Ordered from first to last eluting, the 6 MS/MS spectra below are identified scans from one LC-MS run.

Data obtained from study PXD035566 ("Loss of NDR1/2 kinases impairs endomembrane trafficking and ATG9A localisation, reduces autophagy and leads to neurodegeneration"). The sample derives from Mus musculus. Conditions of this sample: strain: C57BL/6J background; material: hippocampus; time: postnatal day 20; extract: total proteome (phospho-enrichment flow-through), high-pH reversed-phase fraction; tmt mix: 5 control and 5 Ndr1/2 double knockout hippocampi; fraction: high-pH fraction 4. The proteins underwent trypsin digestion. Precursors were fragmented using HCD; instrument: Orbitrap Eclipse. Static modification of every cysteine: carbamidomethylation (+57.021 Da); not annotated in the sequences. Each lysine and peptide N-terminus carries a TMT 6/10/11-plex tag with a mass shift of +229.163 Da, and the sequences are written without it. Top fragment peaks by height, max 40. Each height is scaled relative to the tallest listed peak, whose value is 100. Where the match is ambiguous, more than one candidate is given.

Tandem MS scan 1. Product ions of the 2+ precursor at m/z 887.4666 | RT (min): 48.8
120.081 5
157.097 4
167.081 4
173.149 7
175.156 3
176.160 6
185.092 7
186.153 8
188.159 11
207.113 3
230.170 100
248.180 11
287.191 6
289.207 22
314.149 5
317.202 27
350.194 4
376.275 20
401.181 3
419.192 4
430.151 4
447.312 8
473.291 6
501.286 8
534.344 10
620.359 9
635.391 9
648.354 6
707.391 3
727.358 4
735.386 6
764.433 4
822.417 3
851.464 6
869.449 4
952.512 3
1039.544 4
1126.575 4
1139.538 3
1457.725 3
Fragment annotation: 120.081: imm(F), 157.097: internal-PS-CO, 167.081: internal-PS-H2O, 185.092: internal-PS, 230.170: tag ion, 289.207: a1, 317.202: b1, 376.275: y1, 419.192: internal-PSFS, 447.312: y2, 473.291: a3, 501.286: b3, 534.344: y3, 620.359: a4, 635.391: y4, 648.354: b4, 707.391: a5, 735.386: b5, 764.433: y5, 822.417: b6, 851.464: y6, 952.512: y7, 1039.544: y8, 1126.575: y9, 1139.538: b9, 1457.725: y12
Top hit: SPSFSSTSETSAK (confidence 0.99)

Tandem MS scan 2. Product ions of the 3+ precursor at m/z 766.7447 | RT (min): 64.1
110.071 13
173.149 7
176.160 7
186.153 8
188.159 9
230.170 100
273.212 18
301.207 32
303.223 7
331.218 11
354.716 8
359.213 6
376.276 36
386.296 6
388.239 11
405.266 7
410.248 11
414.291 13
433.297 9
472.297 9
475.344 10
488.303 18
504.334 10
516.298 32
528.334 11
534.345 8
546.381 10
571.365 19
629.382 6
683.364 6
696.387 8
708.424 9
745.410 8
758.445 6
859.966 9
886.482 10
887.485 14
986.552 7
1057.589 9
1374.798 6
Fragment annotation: 230.170: tag ion, 303.223: a1, 331.218: b1, 376.276: y1, 388.239: b2, 410.248: y5^2, 433.297: y2, 488.303: a3, 516.298: b3, 534.345: y3, 696.387: b5-CH4SO, 745.410: prec-CH4SO^3
Top hit: TGQPM(ox)INLYTDRETGK (confidence 0.90)
Likely also present: AINTQEVAVK/2 at m/z 765.97, with 414.291: b2, 475.344: y2, 528.334: b3, 546.381: y3, 629.382: b4, 886.482: b6

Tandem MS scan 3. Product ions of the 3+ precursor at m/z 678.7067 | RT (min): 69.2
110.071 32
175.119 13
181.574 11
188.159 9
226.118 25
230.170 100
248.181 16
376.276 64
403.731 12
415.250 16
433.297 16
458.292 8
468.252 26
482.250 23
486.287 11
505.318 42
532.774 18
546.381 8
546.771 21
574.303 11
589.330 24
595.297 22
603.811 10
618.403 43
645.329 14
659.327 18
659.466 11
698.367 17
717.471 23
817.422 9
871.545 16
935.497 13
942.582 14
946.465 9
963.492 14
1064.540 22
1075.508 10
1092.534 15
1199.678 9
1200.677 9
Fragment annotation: 226.118: internal-PQ, 230.170: tag ion, 376.276: y1, 482.250: b6^2, 505.318: y2, 546.771: b7^2, 589.330: b3-NH3, 595.297: b8^2, 618.403: y3, 659.327: b9^2, 717.471: y4, 817.422: b5-NH3, 935.497: a6, 942.582: y6, 946.465: b6-NH3, 963.492: b6, 1064.540: a7, 1075.508: b7-NH3, 1092.534: b7, 1200.677: y8
Top hit: RYGPMEEPQVIEK (confidence 0.99)
Likely also present: GQAPDLIGK/2 at m/z 678.92, with 415.250: b2, 433.297: y2, 486.287: b3, 546.381: y3, 659.466: y4, 698.367: b5, 871.545: y6

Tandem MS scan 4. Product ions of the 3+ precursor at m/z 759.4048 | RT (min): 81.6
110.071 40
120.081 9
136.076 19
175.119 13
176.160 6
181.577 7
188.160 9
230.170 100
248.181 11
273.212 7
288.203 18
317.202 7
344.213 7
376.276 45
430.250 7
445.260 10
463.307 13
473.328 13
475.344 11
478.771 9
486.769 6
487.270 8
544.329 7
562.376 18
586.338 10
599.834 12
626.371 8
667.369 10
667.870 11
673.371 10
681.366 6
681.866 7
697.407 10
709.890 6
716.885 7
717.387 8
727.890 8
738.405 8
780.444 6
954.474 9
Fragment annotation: 136.076: imm(Y), 230.170: tag ion, 273.212: a1, 376.276: y1, 430.250: b2, 463.307: y2, 478.771: b7^2, 599.834: b9^2, 626.371: y3, 681.366: b10^2, 681.866: b10^2 M+1, 697.407: y4, 716.885: b11^2, 717.387: b11^2 M+1, 780.444: y5-CH4SO
Top hit: AELRGAEIEYAM(ox)AYSK (confidence 0.99)

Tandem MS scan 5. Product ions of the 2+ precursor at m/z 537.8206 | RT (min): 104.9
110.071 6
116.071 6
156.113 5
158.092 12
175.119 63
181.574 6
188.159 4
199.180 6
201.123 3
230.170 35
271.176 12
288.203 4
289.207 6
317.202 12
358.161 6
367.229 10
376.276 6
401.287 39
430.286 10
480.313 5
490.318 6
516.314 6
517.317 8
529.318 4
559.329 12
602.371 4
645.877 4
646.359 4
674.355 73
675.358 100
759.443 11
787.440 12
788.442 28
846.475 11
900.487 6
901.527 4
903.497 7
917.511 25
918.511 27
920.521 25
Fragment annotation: 158.092: y1-NH3, 175.119: y1, 230.170: tag ion, 271.176: y2-NH3, 288.203: y2, 289.207: a1, 317.202: b1, 358.161: internal-LED, 401.287: y3, 430.286: b2, 516.314: y4, 559.329: b3, 646.359: a4, 674.355: b4, 759.443: a5, 787.440: b5
Top hit: SLEDLLR (confidence 0.90)

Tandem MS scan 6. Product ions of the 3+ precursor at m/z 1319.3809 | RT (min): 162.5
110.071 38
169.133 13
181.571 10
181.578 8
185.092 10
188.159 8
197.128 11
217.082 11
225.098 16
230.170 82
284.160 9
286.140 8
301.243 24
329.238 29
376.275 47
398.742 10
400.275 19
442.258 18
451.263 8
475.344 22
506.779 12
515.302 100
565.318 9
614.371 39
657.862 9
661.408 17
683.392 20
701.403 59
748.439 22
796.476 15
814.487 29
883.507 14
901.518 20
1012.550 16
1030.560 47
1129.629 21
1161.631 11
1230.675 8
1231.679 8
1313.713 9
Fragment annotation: 110.071: imm(H), 169.133: internal-PV-CO, 185.092: internal-SP, 197.128: internal-PV, 217.082: internal-SE, 225.098: internal-HS, 230.170: tag ion, 284.160: internal-SPV, 286.140: internal-ADV, 301.243: a1, 329.238: b1, 376.275: y1, 400.275: b2, 475.344: y2, 515.302: b3, 614.371: b4, 661.408: y4, 683.392: b5-H2O, 701.403: b5, 748.439: y5, 796.476: b6-H2O, 814.487: b6, 883.507: b7-H2O, 901.518: b7, 1012.550: b8-H2O, 1030.560: b8, 1129.629: b9, 1161.631: y9, 1230.675: b10, 1231.679: b10 M+1, 1313.713: prec-NH3^3
Top hit: VADVSISEVTTLLGNVHSPVVEGYVGENISGEVK (confidence 0.90)